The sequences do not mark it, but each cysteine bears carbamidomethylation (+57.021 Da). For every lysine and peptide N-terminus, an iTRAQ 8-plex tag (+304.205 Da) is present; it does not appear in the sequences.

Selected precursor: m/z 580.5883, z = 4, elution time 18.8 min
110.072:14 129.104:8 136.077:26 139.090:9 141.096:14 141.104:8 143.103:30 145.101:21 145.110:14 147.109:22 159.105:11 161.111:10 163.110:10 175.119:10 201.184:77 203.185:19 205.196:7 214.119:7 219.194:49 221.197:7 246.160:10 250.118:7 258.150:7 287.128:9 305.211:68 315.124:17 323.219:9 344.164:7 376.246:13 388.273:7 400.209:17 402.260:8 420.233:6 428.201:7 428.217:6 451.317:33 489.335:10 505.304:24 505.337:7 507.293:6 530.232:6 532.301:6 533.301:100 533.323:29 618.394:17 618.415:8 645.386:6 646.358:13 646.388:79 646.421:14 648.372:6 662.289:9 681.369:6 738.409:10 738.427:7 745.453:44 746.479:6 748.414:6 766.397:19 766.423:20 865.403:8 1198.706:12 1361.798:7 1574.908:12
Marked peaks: 533.301 is b2; 646.388 is b3; 305.211 is whole tag; 745.453 is b4; 451.317 is y1; 136.077 is imm Y; 505.304 is a2; 766.423 is y4; 618.394 is a3; 1198.706 is y5; 1574.908 is y8; 402.260 is b1; 1361.798 is y6; 738.427 is y7(2+); 748.414 is y4-H2O
First choice: PMIVVNYKGEEK (very high)
Modifications: only the fixed ones; Chemical formula: C84[13C]21H175N24[15N]3O28S; Error: -8.4 ppm; Bonds covered: 9 of 11; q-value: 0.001; Neutral mass: 2318.324 Da; Order not fixed by the main ion series: G9-E11

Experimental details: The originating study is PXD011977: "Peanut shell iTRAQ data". The sample analysed here came from Arachis hypogaea. Recorded for this sample: run type: fraction series; material: shell; extract: high-pH reversed-phase peptide fraction; itraq channels: mixed treatment conditions. The protein sample was treated with trypsin for digestion. MS used: TripleTOF 5600.